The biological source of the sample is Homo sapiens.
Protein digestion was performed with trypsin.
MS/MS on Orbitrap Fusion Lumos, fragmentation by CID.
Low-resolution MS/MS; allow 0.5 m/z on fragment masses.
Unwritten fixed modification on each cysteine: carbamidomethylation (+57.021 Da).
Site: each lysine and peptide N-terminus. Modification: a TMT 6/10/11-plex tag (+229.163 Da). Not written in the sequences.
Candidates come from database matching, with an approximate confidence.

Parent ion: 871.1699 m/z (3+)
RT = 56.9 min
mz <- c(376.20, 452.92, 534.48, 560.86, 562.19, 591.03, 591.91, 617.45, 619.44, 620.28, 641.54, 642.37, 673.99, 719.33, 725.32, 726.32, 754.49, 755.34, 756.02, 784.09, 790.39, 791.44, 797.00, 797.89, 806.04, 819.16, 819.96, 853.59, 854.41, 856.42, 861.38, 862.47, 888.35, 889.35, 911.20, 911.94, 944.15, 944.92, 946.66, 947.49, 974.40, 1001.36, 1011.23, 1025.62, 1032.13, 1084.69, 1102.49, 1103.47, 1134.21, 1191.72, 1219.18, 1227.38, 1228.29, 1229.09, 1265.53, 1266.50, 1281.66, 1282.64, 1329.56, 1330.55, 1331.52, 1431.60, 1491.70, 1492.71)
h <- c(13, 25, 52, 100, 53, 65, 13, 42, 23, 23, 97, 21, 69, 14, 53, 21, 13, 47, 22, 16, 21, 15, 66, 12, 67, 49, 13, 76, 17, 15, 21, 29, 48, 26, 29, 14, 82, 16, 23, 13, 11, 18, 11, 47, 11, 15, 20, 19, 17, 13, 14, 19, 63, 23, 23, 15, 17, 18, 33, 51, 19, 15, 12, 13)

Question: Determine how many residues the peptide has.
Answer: It contains 15 residues.

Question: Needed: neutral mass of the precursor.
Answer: Evaluating 3 × (m/z − 1.00728) gives 2610.488 Da.

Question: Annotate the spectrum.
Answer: {"376.20": "y1", "560.86": "b6++", "562.19": "y2", "617.45": "b7++", "673.99": "b8++", "725.32": "y3", "726.32": "y3 13C", "755.34": "b9++", "797.00": "b10-H2O++", "806.04": "b10++", "853.59": "b11-H2O++", "862.47": "b11++", "888.35": "y4", "889.35": "y4 13C", "944.15": "b12++", "1001.36": "y5", "1011.23": "y12++", "1025.62": "b13++", "1084.69": "y13++", "1102.49": "y6", "1134.21": "y14++", "1265.53": "y7", "1266.50": "y7 13C", "1491.70": "y9", "1492.71": "b9-NH3"}

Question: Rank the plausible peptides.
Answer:
1. DVFGKDLIYTLYYWK | 0.99

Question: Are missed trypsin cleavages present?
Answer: 1 missed, following K5.

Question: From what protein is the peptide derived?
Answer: Tissue factor (F3, P13726), residues 177 to 191.